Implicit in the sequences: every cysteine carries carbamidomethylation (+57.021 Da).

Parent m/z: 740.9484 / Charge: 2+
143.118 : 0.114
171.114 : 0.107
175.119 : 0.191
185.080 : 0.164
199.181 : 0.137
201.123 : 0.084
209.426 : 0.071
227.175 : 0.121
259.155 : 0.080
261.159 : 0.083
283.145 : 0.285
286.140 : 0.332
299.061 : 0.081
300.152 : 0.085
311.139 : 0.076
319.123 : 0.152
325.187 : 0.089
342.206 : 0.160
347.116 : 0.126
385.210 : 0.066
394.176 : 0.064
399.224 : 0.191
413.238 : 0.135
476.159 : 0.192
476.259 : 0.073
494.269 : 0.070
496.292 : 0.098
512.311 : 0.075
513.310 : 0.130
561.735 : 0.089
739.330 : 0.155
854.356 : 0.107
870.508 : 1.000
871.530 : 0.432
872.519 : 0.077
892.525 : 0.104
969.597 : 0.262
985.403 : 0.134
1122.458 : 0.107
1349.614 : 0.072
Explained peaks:
175.12 y1 +R
513.31 y4 +PLQ
870.51 y7 +PFL
969.60 y8 +V
227.18 b2 +LL
342.21 b3 +D
413.24 b4 +A
512.31 b5 +V
496.29 y4-NH3
199.18 a2
286.14 int. DAV
385.21 int. DAVV
399.22 int. LDAV
Best candidate: LLDAVVPFLPLQR
Estimated confidence: secure, 99%
Modified residues: none
Chemical formula: C71H117N17O17
Mass error: +0.6 ppm
Share of listed intensity explained: 47%
Backbone bonds with an ion: 7 of 12
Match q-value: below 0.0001
Source protein: Torsin-2A (TOR2A, Q5JU69)
Organism: Homo sapiens
Observed mass: 1479.882 Da
Further peaks fit a co-eluting peptide: FYGLDLYGGLHMDFWCAR, 3+, precursor 741.00. Ions: b2 311.14, y5 739.33, y6 854.36, y7 985.40, y8 1122.46

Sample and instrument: Source species: Homo sapiens. Sample details: material: whole ejaculate; clinical group: healthy normozoospermic fertile. Protein cleavage by trypsin. Instrument of acquisition: Q Exactive HF.